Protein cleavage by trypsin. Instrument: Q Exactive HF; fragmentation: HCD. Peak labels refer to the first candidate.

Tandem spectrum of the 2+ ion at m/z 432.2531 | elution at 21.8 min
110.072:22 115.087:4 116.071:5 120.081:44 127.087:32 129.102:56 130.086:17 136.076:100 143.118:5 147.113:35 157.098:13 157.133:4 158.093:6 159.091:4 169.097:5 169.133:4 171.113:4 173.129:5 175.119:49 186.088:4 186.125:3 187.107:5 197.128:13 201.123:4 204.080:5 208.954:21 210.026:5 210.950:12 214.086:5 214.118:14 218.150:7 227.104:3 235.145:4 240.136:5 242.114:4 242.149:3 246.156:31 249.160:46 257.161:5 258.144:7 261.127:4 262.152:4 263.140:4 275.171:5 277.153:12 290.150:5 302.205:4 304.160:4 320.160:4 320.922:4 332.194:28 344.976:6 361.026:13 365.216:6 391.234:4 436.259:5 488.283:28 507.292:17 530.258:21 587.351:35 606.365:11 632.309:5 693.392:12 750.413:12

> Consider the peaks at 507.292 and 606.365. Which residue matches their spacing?
Delta = 99.073; match: valine (V) (residue mass 99.068).

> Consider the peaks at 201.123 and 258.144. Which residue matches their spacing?
Gap of 57.021 observed, consistent with residue mass 57.021 for glycine (G).

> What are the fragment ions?
immonium F: 120.081
y1-H2O: 129.102
y1-NH3: 130.086
y1: 147.113
a2: 173.129
b2: 201.123
y2: 218.150
b3-H2O: 240.136
internal-VAA: 242.149
b3: 258.144
internal-AAF: 290.150
y7 2+: 332.194
y3: 365.216
y4: 436.259
y5: 507.292
y6: 606.365
y8: 750.413

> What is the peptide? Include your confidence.
ISGVAAFAK - confident

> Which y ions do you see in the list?
y1, y2, y3, y4, y5, y6, y7 and y8.

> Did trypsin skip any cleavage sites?
The peptide contains none.